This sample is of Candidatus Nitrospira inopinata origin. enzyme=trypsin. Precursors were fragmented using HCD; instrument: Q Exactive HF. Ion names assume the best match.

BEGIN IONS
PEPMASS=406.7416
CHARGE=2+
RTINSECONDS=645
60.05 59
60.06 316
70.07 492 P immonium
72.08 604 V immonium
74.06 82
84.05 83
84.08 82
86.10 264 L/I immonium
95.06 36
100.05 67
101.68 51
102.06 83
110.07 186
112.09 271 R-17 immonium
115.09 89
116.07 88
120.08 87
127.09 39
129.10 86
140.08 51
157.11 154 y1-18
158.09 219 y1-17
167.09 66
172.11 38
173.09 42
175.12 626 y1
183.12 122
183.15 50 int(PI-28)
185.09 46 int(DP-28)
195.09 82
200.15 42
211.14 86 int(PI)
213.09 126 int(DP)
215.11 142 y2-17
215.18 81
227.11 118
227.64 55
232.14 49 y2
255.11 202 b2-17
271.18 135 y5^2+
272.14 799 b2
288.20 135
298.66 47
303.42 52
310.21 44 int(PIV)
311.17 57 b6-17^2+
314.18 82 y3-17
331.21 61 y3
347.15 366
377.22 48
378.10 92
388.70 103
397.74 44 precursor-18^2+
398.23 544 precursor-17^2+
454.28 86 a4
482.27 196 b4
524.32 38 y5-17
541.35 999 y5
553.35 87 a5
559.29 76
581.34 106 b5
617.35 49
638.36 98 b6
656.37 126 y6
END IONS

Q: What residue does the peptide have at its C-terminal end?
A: Arginine, i.e. R.

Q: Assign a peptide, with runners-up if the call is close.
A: RDPIVGR 98%